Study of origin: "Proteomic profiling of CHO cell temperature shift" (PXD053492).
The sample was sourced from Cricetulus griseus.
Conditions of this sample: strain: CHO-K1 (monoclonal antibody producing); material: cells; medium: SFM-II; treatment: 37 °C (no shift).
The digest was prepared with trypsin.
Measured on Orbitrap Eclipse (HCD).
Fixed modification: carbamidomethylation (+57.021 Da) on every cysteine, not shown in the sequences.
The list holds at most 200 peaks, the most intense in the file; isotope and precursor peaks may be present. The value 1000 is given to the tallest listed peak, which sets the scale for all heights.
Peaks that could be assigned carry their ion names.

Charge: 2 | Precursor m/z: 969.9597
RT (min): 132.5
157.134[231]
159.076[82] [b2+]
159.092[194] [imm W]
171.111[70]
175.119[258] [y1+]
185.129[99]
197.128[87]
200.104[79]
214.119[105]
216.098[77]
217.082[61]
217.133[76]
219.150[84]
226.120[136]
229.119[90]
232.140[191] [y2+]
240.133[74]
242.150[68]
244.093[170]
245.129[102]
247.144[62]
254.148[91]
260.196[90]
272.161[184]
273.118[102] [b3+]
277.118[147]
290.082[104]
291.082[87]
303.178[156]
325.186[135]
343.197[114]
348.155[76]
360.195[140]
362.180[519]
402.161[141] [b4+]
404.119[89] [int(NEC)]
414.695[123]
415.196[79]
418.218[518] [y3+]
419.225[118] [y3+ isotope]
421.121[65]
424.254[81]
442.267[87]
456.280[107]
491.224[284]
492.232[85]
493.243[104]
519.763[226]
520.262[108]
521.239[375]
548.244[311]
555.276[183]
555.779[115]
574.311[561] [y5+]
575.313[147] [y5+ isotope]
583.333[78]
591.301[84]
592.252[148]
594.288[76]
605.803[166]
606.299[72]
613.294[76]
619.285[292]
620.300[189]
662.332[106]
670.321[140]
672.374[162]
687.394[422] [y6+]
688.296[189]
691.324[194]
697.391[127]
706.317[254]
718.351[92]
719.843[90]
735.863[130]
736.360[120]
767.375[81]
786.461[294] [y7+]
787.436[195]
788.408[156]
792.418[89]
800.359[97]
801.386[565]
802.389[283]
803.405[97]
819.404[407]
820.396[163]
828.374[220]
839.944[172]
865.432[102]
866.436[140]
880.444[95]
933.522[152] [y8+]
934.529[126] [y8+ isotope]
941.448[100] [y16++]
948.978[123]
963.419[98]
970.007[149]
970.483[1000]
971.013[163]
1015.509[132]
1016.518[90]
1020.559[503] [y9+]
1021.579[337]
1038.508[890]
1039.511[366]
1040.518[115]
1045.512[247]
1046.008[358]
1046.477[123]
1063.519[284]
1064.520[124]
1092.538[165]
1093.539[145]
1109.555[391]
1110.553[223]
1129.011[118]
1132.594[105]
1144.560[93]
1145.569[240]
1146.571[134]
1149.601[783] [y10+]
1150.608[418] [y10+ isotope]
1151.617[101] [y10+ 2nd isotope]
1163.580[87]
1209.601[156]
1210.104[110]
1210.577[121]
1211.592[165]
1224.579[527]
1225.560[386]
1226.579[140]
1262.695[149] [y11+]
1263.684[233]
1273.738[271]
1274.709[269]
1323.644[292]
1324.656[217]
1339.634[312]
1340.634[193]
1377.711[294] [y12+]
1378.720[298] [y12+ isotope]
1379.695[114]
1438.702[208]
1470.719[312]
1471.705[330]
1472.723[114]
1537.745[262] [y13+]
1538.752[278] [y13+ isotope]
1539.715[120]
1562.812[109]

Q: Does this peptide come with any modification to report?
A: The answer is no.

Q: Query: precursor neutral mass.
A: 1937.905 Da; that is (m/z − 1.00728) times 2.

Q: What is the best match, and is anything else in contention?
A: GTNECDIESFVLGVWGR
Certainty: fairly high, 90%
Probably mixed in: VAEFFQGVDVIVNASSVEDIDAGAIGQR (3+, m/z 969.49): b2+ 171.111, y2+ 303.178, b5+ 594.288, y7+ 672.374, y10+ 1015.509, b10+ 1092.538, y11+ 1144.560